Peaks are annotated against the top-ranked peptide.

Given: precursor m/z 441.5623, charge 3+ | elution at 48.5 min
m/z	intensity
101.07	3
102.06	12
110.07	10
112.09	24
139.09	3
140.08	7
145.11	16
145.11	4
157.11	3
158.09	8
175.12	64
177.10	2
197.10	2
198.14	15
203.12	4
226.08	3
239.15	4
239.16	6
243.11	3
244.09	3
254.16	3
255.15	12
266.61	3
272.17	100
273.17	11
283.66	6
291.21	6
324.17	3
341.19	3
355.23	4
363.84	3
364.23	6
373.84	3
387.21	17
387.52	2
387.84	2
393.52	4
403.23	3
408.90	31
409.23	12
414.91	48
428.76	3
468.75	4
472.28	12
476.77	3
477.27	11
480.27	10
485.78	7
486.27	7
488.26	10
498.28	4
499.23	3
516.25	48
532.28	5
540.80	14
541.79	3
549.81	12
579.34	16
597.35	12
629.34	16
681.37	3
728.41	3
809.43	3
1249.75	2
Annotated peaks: {"101.07": "Imm-Q", "102.06": "Imm-E", "112.09": "Imm-R-17", "145.11": "whole tag", "157.11": "y1-18", "158.09": "y1-17", "175.12": "y1", "226.08": "int. NE-18", "244.09": "int. NE", "254.16": "y2-18", "255.15": "y2-17", "272.17": "y2", "273.17": "b1", "341.19": "y3-98", "355.23": "y6-98^2", "387.21": "b2", "408.90": "prec-98^3", "476.77": "y8-98^2", "477.27": "b7-98^2", "488.26": "a3", "499.23": "b3-17", "516.25": "b3", "629.34": "b4", "728.41": "b5"}
ID: [iTRAQ4plex]-QNEIVRS[Phospho]PR - very high, 99%
Mods: an iTRAQ 4-plex tag on the N-terminus and phosphorylation on S7
Matched intensity: 60%
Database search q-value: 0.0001
Organism: Mus musculus

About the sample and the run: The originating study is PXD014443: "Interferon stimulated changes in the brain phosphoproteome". organism=Mus musculus. The study asks how type I interferon (IFN-α) changes protein phosphorylation in the brain. Primary mouse microglia and astrocytes were treated with IFN-α for 0, 5, 15 and 30 min, and cerebella of transgenic GIFN39 mice with brain-targeted IFN-α production were compared with wild-type mice. Conditions were multiplexed with isobaric labels, and peptides were split into phospho-enriched and non-phosphorylated populations with HILIC fractionation. Experimental condition: material: primary astrocytes; extract: singly phosphorylated peptides; fraction: 2. Proteins were subjected to digestion with trypsin. The mass spectrometer used for acquisition was Q Exactive.